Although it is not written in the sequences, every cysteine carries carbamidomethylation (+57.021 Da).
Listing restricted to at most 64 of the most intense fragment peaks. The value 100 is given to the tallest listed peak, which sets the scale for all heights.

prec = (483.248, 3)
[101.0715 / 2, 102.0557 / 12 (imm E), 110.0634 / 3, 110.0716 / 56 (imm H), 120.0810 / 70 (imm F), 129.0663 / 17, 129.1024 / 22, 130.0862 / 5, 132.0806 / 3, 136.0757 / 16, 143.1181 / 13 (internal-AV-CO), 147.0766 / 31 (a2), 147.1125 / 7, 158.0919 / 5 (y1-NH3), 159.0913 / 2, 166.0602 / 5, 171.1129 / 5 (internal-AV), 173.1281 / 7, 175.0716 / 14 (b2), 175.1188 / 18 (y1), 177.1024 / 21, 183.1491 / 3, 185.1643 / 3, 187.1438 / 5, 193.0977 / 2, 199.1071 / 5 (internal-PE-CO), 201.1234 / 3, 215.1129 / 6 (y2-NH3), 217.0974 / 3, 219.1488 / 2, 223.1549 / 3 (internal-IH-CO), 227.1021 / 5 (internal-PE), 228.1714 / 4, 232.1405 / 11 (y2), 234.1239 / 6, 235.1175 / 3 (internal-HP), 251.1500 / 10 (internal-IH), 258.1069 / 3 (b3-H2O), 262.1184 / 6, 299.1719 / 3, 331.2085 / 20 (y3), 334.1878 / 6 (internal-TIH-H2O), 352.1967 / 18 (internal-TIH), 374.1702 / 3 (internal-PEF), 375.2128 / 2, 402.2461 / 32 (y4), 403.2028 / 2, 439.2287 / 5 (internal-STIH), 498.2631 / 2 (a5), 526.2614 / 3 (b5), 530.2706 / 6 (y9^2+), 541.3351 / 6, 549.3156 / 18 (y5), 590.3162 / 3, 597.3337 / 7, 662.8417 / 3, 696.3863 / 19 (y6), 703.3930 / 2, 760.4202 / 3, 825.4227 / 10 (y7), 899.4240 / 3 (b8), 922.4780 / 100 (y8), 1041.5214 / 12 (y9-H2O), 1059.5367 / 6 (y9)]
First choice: SSTIHPEFFAVGR
Posterior probability: 0.99
Close rivals: none
Bond coverage: 10 of 12
Neutral mass: 1446.722 Da
Order not fixed by the main ion series: T3-I4

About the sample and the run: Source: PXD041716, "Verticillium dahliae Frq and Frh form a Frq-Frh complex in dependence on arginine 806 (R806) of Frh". The sample was obtained from Verticillium dahliae JR2. Protein cleavage by trypsin. MS instrument: Q Exactive HF. Fragment peaks have been charge-reduced to 1+ wherever their charge could be determined.